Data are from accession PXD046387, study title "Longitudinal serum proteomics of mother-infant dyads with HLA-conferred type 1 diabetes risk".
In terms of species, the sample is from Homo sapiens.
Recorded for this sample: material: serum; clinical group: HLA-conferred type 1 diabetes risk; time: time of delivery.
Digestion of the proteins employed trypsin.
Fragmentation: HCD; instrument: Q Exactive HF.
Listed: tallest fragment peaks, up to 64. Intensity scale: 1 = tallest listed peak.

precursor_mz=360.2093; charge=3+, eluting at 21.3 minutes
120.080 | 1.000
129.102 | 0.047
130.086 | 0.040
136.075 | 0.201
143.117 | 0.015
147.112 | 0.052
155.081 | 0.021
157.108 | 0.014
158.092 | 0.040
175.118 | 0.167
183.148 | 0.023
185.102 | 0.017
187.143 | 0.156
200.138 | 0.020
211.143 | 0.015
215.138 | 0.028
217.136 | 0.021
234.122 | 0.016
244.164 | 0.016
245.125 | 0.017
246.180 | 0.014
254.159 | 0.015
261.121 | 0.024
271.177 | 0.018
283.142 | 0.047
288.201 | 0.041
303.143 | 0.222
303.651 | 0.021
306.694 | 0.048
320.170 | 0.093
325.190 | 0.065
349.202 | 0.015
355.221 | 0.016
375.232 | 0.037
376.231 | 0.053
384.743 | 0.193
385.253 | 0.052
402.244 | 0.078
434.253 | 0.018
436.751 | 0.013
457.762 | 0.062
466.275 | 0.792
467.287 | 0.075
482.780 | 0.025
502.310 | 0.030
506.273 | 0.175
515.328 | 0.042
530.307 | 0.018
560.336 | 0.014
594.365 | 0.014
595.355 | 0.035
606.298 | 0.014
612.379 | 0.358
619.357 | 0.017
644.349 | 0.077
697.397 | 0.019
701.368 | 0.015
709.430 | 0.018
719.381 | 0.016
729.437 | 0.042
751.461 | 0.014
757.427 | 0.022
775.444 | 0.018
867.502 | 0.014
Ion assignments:
175.118 → y1+ +R
288.201 → y2+ +I
402.244 → y3+ +N
515.328 → y4+ +L
612.379 → y5+ +P
306.694 → y5++
384.743 → y6++ +R
466.275 → y7++ +Y
234.122 → b3++ +FYR
157.108 → y1-H2O+
158.092 → y1-NH3+
271.177 → y2-NH3+
595.355 → y5-NH3+
751.461 → y6-NH3+
376.231 → y6-NH3++
457.762 → y7-NH3++
283.142 → a2+
183.148 → int(PL-CO)
211.143 → int(PL)
254.159 → int(RP)
320.170 → int(YR)
530.307 → int(YRPL)
120.080 → F immonium
136.075 → Y immonium
ID: FYRPLNIR
Assignment confidence: very strong
Elemental formula: C51H79N15O11 | Share of listed intensity explained: 69% | Backbone bonds with an ion: 7 of 7